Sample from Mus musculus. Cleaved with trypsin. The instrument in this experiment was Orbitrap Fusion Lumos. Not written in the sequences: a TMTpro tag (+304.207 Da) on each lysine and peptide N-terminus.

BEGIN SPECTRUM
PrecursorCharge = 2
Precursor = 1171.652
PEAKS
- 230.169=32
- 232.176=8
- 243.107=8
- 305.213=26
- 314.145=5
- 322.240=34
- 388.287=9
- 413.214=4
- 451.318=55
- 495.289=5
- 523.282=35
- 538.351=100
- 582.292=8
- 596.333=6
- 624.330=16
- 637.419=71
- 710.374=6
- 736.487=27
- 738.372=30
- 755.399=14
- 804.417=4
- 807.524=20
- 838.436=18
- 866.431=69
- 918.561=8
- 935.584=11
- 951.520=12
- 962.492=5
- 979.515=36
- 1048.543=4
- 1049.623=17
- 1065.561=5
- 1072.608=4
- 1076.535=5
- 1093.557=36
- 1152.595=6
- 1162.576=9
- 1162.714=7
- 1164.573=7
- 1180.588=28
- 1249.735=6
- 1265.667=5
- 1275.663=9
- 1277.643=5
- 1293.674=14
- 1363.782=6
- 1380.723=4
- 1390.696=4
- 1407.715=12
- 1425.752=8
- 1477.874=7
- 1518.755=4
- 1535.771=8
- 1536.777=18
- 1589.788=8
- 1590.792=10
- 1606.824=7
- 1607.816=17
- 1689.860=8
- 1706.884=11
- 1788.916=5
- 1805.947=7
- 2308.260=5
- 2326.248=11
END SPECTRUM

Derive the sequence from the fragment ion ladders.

Taking the precursor at m/z 1171.652 with its charge of 2+, we get a neutral mass of 2341.289 Da.

y series, C-terminal end first, starting from the mass of water plus a proton (19.018):
y1 451.318: +432.300 = K(+304.21)
y2 538.351: +87.033 = S
y3 637.419: +99.068 = V
y4 736.487: +99.068 = V
y5 807.524: +71.037 = A
y6 935.584: +128.060 = Q
y7 1049.623: +114.039 = N
y8 1162.714: +113.091 = L/I
y9 1249.735: +87.021 = S
y10 1363.782: +114.047 = N
MH+ - last y ion: 978.51 = an unread stretch

b ladder, read from the N-terminal end, beginning with a proton (1.007):
b(n) 523.282: +522.275 = a gap that fits A + M(+15.99), or M + S, after taking off the terminal +304.21 (order open)
b(n) 624.330: +101.048 = T
b(n) 738.372: +114.042 = N
b(n) 866.431: +128.059 = Q
b(n) 979.515: +113.084 = L/I
b(n) 1093.557: +114.042 = N
b(n) 1180.588: +87.031 = S
b(n) 1293.674: +113.086 = L/I
b(n) 1407.715: +114.041 = N
b(n) 1535.771: +128.056 = Q
b(n) 1606.824: +71.053 = A

So far the sequence reads <gap 522.275>TNQLNSLNQAVVSK, with masses in place of the unread parts. Read L as L or I.

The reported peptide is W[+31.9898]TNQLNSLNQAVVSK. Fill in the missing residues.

Gap 522.275 -> [+304.2071]-W[+31.9898] (522.276)
Peptide mass: 2341.289 Da (calculated).

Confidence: very likely
Annotated peaks:
243.107  int NQ
305.213  cleaved tag
314.145  int NQA
413.214  int NQAV
451.318  y(1)
495.289  a(1)
523.282  b(1)
538.351  y(2)
596.333  a(2)
624.330  b(2)
637.419  y(3)
710.374  a(3)
736.487  y(4)
738.372  b(3)
807.524  y(5)
838.436  a(4)
866.431  b(4)
918.561  y(6)-NH3
935.584  y(6)
951.520  a(5)
962.492  b(5)-NH3
979.515  b(5)
1049.623  y(7)
1065.561  a(6)
1076.535  b(6)-NH3
1093.557  b(6)
1152.595  a(7)
1162.576  b(7)-H2O
1162.714  y(8)
1180.588  b(7)
1249.735  y(9)
1275.663  b(8)-H2O
1293.674  b(8)
1363.782  y(10)
1390.696  b(9)-NH3
1407.715  b(9)
1518.755  b(10)-NH3
1535.771  b(10)
1589.788  b(11)-NH3
1590.792  b(11)-NH3 isotope
1606.824  b(11)